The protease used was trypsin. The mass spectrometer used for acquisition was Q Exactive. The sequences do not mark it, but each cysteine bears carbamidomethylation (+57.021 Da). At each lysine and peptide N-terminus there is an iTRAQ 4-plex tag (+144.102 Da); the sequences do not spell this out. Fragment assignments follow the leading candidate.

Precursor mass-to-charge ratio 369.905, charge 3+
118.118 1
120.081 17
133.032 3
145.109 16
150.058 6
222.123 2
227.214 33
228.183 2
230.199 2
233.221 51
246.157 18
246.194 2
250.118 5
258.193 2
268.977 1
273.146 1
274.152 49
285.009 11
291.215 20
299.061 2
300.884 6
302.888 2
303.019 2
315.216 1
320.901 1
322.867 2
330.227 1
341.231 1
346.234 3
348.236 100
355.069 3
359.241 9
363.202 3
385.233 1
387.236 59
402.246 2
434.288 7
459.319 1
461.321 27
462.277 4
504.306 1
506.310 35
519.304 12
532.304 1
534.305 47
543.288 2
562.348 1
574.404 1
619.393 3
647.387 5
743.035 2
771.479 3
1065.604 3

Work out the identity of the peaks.
y1 +K at 291.215; y2 +G at 348.236; y3 +L at 461.321; y4 +L at 574.404; b1 +E at 274.152; b2 +L at 387.236; b3 +F at 534.305; b4 +L at 647.387; y2-18 at 330.227; a1 at 246.157; a2 at 359.241; a3 at 506.310; a4 at 619.393; F immonium at 120.081; tag ion at 145.109

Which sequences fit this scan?
ELFLLGK, 99%

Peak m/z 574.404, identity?
Ion: y4. m/z: 574.404. Corresponds to the last 4 residues (LLGK), charge 1+.

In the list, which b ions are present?
b1, b2, b3 and b4.

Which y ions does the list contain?
y1, y2, y3 and y4.